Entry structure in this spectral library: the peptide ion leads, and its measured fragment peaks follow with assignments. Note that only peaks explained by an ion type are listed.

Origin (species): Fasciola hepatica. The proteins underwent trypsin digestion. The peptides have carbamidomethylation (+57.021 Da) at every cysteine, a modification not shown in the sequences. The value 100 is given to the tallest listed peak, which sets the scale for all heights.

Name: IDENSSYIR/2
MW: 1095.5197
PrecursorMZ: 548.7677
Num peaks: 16
136.074 4 Y immonium
175.118 8 y1
201.124 11 a2
229.119 22 b2
288.200 10 y2
358.162 9 b3
451.271 13 y3
472.202 4 b4
625.329 39 y5
722.350 7 y6-NH3
739.365 25 y6
851.382 10 y7-NH3
868.406 64 y7
965.421 13 y8-H2O
983.427 53 y8
1096.525 100 precursor
Match confidence: 99%

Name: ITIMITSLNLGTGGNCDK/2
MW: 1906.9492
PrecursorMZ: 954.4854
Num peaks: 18
197.130 8 b2-H2O
215.138 8 b2
310.210 16 b3-H2O
328.218 13 b3
459.255 41 b4
536.216 12 y4
650.254 50 y6
655.380 16 b6-H2O
742.417 13 b7-H2O
751.300 20 y7
808.325 100 y8
855.511 29 b8-H2O
904.384 16 y9-NH3
921.404 46 y9
1035.454 100 y10
1148.548 17 y11
1235.584 29 y12
1580.745 49 y15
Match confidence: 99%

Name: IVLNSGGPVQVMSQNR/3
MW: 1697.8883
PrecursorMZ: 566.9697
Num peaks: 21
185.168 8 a2
289.162 8 y2
326.246 8 b3
417.226 14 y3
422.710 6 y7-H2O 2+
440.286 9 b4
504.253 73 y4
527.324 11 b5
623.356 6 b7-H2O
624.343 24 b7-NH3
635.294 100 y5
641.363 29 b7
734.365 64 y6
738.414 8 b8
837.491 15 b9
845.397 8 y7-NH3
862.418 34 y7
948.509 9 b10-NH3
965.550 14 b10
1064.614 18 b11
1195.666 10 b12
Match confidence: 99%